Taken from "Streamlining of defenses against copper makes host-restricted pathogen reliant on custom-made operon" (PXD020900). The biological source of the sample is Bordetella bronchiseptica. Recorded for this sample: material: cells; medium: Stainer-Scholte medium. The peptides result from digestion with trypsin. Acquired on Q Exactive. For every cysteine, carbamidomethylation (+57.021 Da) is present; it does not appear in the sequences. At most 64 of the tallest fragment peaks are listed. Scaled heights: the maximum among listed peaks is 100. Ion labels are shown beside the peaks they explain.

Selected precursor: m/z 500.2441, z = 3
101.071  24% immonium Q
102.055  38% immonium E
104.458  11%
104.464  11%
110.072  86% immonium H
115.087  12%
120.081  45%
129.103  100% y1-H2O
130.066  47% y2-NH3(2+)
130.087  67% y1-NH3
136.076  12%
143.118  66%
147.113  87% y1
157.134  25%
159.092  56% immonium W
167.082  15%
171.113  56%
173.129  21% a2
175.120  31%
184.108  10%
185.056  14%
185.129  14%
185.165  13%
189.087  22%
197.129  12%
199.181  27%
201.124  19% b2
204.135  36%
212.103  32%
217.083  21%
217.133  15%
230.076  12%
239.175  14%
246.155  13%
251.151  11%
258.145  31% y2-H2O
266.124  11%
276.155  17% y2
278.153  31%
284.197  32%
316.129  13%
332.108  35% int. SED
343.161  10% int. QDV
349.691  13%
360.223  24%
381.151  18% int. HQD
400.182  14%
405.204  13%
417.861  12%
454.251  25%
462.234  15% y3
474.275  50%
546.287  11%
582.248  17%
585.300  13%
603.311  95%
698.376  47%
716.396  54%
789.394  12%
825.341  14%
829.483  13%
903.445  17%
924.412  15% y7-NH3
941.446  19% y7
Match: LSEDIHQDVWEK (prob. 0.90)
Modified residues: none
Theoretical neutral mass: 1497.7100 Da
Bonds covered: 5 of 11
Source protein: 2-dehydropantoate 2-reductase (L490_4808, A0ABR4RHB5)
Position in protein: 175-186
Order taken from the database: L1-S2, E3-I5, H6-V9